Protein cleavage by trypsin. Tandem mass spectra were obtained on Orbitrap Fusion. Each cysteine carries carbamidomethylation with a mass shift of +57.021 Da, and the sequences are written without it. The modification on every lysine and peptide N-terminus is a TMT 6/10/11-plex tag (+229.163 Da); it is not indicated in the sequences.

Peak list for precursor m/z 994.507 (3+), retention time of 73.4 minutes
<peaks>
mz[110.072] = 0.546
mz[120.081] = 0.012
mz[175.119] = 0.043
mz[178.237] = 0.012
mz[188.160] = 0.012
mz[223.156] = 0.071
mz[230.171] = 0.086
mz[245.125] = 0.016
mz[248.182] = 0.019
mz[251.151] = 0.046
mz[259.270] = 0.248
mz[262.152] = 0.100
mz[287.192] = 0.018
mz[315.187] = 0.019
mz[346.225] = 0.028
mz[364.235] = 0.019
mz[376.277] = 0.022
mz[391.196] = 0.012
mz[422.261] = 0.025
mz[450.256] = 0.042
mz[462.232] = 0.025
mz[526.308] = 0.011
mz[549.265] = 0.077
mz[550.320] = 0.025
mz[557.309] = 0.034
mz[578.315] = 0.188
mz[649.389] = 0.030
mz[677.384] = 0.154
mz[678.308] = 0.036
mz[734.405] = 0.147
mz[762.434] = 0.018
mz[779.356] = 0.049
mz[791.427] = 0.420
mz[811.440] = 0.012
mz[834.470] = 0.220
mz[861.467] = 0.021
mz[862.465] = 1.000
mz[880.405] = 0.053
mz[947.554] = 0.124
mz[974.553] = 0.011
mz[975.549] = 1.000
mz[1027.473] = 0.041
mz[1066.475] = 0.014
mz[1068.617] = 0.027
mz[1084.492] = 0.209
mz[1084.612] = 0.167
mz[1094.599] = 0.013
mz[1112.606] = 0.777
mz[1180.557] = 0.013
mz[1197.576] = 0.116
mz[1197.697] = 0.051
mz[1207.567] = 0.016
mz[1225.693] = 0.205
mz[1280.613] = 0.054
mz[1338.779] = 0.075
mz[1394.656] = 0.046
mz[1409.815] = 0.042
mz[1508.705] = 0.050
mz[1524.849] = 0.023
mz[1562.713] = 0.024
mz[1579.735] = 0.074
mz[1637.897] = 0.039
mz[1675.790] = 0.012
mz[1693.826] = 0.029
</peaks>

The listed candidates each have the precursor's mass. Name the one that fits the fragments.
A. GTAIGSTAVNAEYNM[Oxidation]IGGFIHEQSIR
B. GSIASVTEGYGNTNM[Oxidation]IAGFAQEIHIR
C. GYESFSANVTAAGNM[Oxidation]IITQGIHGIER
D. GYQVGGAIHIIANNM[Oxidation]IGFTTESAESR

Candidate D: GYQVGGAIHIIANNM[Oxidation]IGFTTESAESR. Matching b and y ions: 2 for A, 3 for B, 3 for C and 25 for D.

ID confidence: confident, 99%
Peaks accounted for: 175.119 is y(1)+ | 262.152 is y(2)+ | 391.196 is y(3)+ | 462.232 is y(4)+ | 549.265 is y(5)+ | 678.308 is y(6)+ | 779.356 is y(7)+ | 880.405 is y(8)+ | 1027.473 is y(9)+ | 1084.492 is y(10)+ | 1197.576 is y(11)+ | 287.192 is b(1)+ | 450.256 is b(2)+ | 578.315 is b(3)+ | 677.384 is b(4)+ | 734.405 is b(5)+ | 791.427 is b(6)+ | 862.465 is b(7)+ | 975.549 is b(8)+ | 1112.606 is b(9)+ | 1225.693 is b(10)+ | 1338.779 is b(11)+ | 1409.815 is b(12)+ | 762.434 is b(13)++ | 1637.897 is b(14)+ | 245.125 is y(2)-NH3+ | 1066.475 is y(10)-H2O+ | 1180.557 is y(11)-NH3+ | 1280.613 is y(12)-CH4SO+ | 1394.656 is y(13)-CH4SO+ | 1508.705 is y(14)-CH4SO+ | 1579.735 is y(15)-CH4SO+ | 1094.599 is b(9)-H2O+ | 422.261 is a(2)+ | 550.320 is a(3)+ | 649.389 is a(4)+ | 834.470 is a(7)+ | 947.554 is a(8)+ | 1084.612 is a(9)+ | 1197.697 is a(10)+ | 223.156 is internal IH-CO | 251.151 is internal IH | 364.235 is internal IHI | 110.072 is immonium H | 120.081 is immonium F | 230.171 is tag ion